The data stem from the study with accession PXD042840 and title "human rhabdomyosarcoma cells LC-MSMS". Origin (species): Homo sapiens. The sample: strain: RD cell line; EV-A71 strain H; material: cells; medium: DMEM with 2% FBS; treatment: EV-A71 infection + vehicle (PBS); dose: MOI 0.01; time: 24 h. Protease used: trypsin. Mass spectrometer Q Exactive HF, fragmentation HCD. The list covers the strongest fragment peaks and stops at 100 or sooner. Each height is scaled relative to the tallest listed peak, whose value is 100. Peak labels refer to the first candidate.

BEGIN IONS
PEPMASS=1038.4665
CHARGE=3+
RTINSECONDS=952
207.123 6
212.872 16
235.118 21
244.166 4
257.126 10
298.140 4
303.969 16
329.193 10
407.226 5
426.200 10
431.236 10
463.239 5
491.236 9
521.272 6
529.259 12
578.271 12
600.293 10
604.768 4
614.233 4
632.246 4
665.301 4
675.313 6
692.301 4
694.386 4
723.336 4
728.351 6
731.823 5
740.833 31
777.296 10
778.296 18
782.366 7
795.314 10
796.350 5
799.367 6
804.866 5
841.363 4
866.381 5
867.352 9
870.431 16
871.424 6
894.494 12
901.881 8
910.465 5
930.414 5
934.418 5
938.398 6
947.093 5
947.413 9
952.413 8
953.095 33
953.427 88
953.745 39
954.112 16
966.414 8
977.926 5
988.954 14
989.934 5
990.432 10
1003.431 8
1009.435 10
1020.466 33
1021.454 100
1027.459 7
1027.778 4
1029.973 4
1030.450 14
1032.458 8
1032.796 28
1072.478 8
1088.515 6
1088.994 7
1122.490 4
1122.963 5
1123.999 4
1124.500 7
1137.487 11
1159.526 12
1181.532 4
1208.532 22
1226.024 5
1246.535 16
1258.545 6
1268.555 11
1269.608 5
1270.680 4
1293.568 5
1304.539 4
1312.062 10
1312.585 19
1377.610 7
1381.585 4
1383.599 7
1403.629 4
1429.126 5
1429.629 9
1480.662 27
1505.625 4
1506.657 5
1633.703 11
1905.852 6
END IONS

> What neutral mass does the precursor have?
M = (m/z − 1.00728) × 3 = 3112.378 Da.

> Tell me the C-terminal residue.
Arginine (R)

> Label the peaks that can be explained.
207.123 int(PH-CO), 235.118 int(PH), 257.126 b3, 298.140 int(PAE), 426.200 int(PAEQ), 463.239 a5, 491.236 b5, 529.259 y4, 578.271 b6, 600.293 y5, 604.768 b13^2+, 665.301 b7, 692.301 y13^2+, 728.351 y6, 731.823 y14-H2O^2+, 740.833 y14^2+, 782.366 y7-NH3, 796.350 y15-NH3^2+, 804.866 y15^2+, 867.352 b9, 870.431 y8, 934.418 b19^2+, 938.398 b10, 953.095 y28^3+, 953.427 y18^2+, 977.926 b20^2+, 988.954 y19^2+, 1009.435 b11, 1021.454 b21^2+, 1032.458 prec-H2O^3+, 1032.796 prec-NH3^3+, 1072.478 y10, 1088.515 y21^2+, 1122.490 b23^2+, 1123.999 y22^2+, 1124.500 y22^2+ isotope, 1137.487 b12, 1159.526 y11, 1181.532 y23^2+, 1208.532 b13, 1246.535 y12, 1268.555 y25^2+, 1312.062 y26^2+, 1383.599 y13, 1429.126 y28^2+, 1429.629 y28^2+ isotope, 1480.662 y14, 1633.703 b17, 1905.852 y18

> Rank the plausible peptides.
AGQPHSSSDAAQAPAEQPHSSSDAAQAPC[Carbamidomethyl]PR
Certainty: 99%